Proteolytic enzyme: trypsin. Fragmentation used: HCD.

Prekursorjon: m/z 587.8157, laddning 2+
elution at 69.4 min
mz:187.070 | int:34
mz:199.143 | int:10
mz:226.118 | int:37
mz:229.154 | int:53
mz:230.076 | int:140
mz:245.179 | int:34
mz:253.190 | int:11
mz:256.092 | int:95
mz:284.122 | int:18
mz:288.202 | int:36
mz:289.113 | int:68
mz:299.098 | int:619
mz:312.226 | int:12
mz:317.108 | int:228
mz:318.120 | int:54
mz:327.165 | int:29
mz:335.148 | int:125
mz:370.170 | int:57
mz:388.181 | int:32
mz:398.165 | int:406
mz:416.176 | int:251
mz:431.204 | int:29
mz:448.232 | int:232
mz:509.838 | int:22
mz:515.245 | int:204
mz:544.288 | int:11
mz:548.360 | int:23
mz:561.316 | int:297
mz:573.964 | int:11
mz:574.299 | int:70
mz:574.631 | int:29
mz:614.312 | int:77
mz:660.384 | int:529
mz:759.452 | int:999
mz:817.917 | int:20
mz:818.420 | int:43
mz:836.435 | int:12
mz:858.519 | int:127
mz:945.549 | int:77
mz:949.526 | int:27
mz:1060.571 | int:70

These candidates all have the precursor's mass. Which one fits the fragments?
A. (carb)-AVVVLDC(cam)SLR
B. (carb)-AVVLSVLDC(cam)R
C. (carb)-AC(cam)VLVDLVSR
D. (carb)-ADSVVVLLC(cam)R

D, (carb)-ADSVVVLLC(cam)R. Compare the matched b and y ions: 2 for A, 2 for B, 1 for C and 13 for D.

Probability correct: 99%
Identified fragments: 199.143 int. VV, 230.076 b2, 289.113 a3, 299.098 b3-H2O, 312.226 int. VVL, 317.108 b3, 318.120 y2-NH3, 335.148 y2, 388.181 a4, 398.165 b4-H2O, 416.176 b4, 431.204 y3-NH3, 448.232 y3, 515.245 b5, 544.288 y4-NH3, 561.316 y4, 614.312 b6, 660.384 y5, 759.452 y6, 858.519 y7, 945.549 y8, 1060.571 y9